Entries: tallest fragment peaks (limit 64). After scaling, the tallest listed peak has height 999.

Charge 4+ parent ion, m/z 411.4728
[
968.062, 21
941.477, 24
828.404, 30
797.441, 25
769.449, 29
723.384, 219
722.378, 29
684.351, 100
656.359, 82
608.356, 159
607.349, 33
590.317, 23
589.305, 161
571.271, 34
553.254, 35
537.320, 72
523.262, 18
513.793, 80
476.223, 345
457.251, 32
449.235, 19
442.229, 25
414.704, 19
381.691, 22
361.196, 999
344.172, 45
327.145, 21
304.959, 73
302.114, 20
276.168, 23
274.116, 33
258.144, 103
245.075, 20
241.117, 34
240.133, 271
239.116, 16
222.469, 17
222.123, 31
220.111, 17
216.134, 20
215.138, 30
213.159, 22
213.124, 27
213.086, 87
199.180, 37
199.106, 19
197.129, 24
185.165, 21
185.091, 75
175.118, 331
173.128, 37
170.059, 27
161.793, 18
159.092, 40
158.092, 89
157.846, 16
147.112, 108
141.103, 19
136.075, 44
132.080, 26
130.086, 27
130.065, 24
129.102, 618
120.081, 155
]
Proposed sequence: KEPTKDELLLDWR, probability 99%
Molecular formula: C74H119N19O23 | Calculated mass: 1641.8726 Da | Share of listed intensity explained: 52% | Backbone bonds with an ion: 6 of 12 | Protein match: Ubiquitin carboxyl-terminal hydrolase 19 (Usp19, Q3UJD6) | Residues: 47-59 | Precursor neutral mass: 1641.862 Da
What each peak is:
y1: 175.118
y2: 361.196
y3: 476.223
y4: 589.305
b2: 258.144
b7: 828.404
b7^2: 414.704
y1-NH3: 158.092
y2-NH3: 344.172
b2-H2O: 240.133
b2-NH3: 241.117
b4-NH3^2: 220.111
int PT: 199.106
int DE: 245.075
int DW-CO: 274.116
int DW: 302.114
int PTKD: 442.229
int PTKDE: 571.271
int PTKDEL: 684.351
imm W: 159.092

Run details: In terms of species, the sample is from Mus musculus. The digestion used trypsin. Acquisition: HCD on Q Exactive HF.